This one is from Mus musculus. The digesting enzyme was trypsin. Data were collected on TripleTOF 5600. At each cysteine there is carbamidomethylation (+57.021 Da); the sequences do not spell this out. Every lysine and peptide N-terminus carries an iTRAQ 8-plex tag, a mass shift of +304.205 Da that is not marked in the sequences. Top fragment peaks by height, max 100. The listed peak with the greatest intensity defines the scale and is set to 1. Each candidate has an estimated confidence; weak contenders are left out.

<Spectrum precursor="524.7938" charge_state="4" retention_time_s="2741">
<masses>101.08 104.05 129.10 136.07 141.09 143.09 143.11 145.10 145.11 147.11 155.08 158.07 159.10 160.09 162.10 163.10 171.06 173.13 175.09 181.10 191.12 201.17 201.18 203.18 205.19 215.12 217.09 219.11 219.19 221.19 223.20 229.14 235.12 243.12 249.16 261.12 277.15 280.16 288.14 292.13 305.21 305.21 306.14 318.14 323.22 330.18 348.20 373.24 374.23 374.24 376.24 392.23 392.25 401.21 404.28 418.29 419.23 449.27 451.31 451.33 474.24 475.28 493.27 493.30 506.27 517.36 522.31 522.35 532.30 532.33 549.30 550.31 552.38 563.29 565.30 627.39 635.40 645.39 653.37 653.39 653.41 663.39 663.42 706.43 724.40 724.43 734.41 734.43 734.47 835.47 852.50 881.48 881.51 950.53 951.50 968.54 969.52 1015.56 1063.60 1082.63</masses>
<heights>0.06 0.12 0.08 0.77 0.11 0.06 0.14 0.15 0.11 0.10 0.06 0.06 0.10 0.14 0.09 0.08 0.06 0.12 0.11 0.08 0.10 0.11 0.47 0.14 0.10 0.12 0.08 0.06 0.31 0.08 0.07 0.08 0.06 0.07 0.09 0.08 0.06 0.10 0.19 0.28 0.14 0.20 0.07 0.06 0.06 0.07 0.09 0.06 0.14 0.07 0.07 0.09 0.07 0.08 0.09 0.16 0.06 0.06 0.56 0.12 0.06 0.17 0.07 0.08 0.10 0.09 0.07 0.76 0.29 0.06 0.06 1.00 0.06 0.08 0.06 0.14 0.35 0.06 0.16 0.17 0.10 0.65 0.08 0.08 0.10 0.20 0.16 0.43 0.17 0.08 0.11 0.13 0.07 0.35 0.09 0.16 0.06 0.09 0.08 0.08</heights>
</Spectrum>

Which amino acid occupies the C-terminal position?
Lysine (K).

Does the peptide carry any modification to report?
Modifications to report: none.

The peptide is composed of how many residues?
A total of 14 residues.

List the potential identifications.
STGLAFSLYQAMAK
Match probability: 0.99

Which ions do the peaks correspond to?
451.31 y1, 522.35 y2, 653.39 y3, 724.43 y4, 852.50 y5, 1015.56 y6, 493.30 b2, 550.31 b3, 663.39 b4, 734.43 b5, 881.51 b6, 968.54 b7, 835.47 y5-NH3, 475.28 b2-H2O, 532.30 b3-H2O, 645.39 b4-H2O, 950.53 b7-H2O, 1063.60 b8-H2O, 522.31 a3, 635.40 a4, 249.16 int(LY-CO), 277.15 int(LY), 288.14 int(AFS-H2O), 292.13 int(YQ), 306.14 int(AFS), 419.23 int(LAFS), 104.05 immonium M, 136.07 immonium Y, 305.21 tag ion